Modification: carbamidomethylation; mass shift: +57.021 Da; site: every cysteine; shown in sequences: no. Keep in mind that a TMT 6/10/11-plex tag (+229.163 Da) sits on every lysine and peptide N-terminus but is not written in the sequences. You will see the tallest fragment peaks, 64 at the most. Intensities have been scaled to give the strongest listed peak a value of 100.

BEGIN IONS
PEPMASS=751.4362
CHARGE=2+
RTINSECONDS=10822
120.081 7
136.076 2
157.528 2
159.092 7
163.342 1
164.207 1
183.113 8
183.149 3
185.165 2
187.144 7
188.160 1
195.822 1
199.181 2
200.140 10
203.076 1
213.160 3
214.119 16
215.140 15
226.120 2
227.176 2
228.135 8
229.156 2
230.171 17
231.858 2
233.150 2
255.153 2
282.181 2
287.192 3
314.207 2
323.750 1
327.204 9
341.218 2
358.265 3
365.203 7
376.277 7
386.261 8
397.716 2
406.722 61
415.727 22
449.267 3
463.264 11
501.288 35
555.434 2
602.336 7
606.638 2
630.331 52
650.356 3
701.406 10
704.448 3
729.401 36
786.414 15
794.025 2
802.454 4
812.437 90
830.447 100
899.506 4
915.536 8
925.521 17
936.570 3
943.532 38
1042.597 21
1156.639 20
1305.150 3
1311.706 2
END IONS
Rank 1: GVDEVTIVNILT, very high
Mods: only the fixed ones
Formula: C64[13C]4H117N14[15N]O22
Calculated monoisotopic mass: 1500.8602 Da
Error: -1.6 ppm
Intensity explained: 73%
Cleavages seen: 10 of 11
Taxon: Homo sapiens
Peptide ends: one end was not made by the enzyme
Stretches of unproven order: L11-T12
Ions assigned:
b6: 830.447
b6-H2O: 812.437
b4: 630.331
b7: 943.532
b5: 729.401
b3: 501.288
b8: 1042.597
b9: 1156.639
intact tag: 230.171
b7-H2O: 925.521
VN internal: 214.119
y2-H2O: 215.140
a5: 701.406
NI-CO internal: 200.140
IVN internal: 327.204
a7: 915.536
NI internal: 228.135
b2: 386.261
a4: 602.336
a6: 802.454
b1: 287.192
a2: 358.265
IV internal: 213.160
IL-CO internal: 199.181
VTI internal: 314.207
y2: 233.150
NIL internal: 341.218
IL internal: 227.176
IV-CO internal: 185.165

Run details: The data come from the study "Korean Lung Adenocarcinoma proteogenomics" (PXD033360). Biological source: Homo sapiens. Sample details: material: lung tissue; clinical group: never-smoker lung adenocarcinoma without EGFR or ALK alteration; extract: tryptic peptides, high-pH reversed-phase fraction, global proteome; fraction: 15. enzyme=trypsin. Spectra were recorded on Q Exactive using HCD fragmentation.